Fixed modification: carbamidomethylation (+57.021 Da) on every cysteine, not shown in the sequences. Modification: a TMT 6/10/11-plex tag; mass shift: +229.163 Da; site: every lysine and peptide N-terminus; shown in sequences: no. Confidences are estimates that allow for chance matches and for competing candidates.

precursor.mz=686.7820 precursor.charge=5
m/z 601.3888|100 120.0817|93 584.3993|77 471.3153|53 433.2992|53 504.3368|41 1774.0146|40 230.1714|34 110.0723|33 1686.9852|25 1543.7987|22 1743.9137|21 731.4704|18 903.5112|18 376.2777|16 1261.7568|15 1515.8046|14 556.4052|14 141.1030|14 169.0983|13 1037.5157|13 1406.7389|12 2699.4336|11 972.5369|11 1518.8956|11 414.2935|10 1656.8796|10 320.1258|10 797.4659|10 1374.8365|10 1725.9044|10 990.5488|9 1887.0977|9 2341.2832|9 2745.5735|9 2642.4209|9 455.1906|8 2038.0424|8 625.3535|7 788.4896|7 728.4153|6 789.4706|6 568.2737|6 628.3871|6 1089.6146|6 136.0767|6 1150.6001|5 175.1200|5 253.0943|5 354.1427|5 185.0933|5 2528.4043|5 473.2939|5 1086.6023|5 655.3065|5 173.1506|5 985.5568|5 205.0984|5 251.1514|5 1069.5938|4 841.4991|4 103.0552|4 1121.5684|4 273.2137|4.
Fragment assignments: 376.2777 -> y1, 433.2992 -> y2, 504.3368 -> y3, 601.3888 -> y4, 789.4706 -> y6, 1261.7568 -> y8, 1374.8365 -> y9, 1518.8956 -> y11, 1686.9852 -> y13, 1774.0146 -> y14, 1887.0977 -> y15, 2341.2832 -> y19, 2642.4209 -> y22, 2699.4336 -> y23, 414.2935 -> b2, 471.3153 -> b3, 584.3993 -> b4, 731.4704 -> b5, 788.4896 -> b6, 903.5112 -> b7, 990.5488 -> b8, 1089.6146 -> b9, 1406.7389 -> b12, 1543.7987 -> b13, 1656.8796 -> b14, 1743.9137 -> b15, 972.5369 -> b8-H2O, 1725.9044 -> b15-H2O, 2038.0424 -> b19-H2O, 273.2137 -> a1, 556.4052 -> a4, 1515.8046 -> a13, 141.1030 -> int. PA-CO, 169.0983 -> int. PA, 185.0933 -> int. SP, 205.0984 -> int. FG, 251.1514 -> int. HI, 253.0943 -> int. DH, 320.1258 -> int. FGD, 354.1427 -> int. TDH, 455.1906 -> int. TTDH, 473.2939 -> int. KD, 110.0723 -> imm H, 120.0817 -> imm F, 230.1714 -> cleaved tag
Top hit: ALGIFGDSVTTDHISPAGSIKDTSPAGK
Conf.: 0.99
Molecular formula: C143[13C]12H252N35[15N]3O48
Monoisotopic mass: 3428.8760 Da
Bonds covered: 20 of 27
Measured neutral mass: 3428.874 Da

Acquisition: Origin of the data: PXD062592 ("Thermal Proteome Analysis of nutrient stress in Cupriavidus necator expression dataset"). Sample species: Cupriavidus necator H16. Protein cleavage by trypsin. MS instrument: Q Exactive. Peaks come from MaxQuant's processed lists, in which most multiply charged fragments are given as 1+.